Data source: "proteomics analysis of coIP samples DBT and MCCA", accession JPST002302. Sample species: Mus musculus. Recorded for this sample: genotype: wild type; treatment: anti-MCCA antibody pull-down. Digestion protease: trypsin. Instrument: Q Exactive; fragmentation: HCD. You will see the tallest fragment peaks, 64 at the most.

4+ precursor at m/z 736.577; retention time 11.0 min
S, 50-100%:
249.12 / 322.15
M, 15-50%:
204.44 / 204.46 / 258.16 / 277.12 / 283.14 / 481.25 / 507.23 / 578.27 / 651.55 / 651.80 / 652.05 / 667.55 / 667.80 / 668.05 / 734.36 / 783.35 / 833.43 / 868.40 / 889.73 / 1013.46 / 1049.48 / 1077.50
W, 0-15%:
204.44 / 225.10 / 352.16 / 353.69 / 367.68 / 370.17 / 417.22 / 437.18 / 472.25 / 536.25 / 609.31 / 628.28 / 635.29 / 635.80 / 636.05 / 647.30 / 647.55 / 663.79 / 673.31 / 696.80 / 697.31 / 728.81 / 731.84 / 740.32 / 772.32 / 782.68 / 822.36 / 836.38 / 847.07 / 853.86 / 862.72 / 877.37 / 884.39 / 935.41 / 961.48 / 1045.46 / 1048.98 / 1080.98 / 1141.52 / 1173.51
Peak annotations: {"322.15": "y2", "437.18": "y3", "536.25": "y4", "673.31": "y5", "728.81": "y11²⁺", "772.32": "y12²⁺", "853.86": "y13²⁺", "1045.46": "y17²⁺", "697.31": "y17³⁺", "1080.98": "y18²⁺", "889.73": "y23³⁺", "667.55": "y23⁴⁺", "277.12": "b2", "783.35": "b7", "836.38": "b22³⁺", "258.16": "y2-CH4SO", "472.25": "y4-CH4SO", "609.31": "y5-CH4SO", "696.80": "y11-CH4SO²⁺", "740.32": "y12-CH4SO²⁺", "1013.46": "y17-CH4SO²⁺", "1048.98": "y18-CH4SO²⁺", "628.28": "b6-H2O", "249.12": "a2", "283.14": "PGQ internal", "352.16": "HVD internal", "370.17": "PGQS internal", "507.23": "PGQSH internal", "578.27": "PGQSHA internal", "667.80": "y23⁴⁺ isotope", "668.05": "y23⁴⁺ 2nd isotope", "1049.48": "y18-CH4SO²⁺ isotope"}
Rank 1: FEPGQSHAGVVQYSHNQM[Oxidation]QEHVDM[Oxidation]R, 0.90
Chemical formula: C123H183N39O42S2; Calculated mass: 2942.2824 Da; Intensity explained: 57%; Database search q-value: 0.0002; Taxon: Mus musculus; Order taken from the database: F1-E2, P3-H7, G9-Q12, H15-E20, M24-R25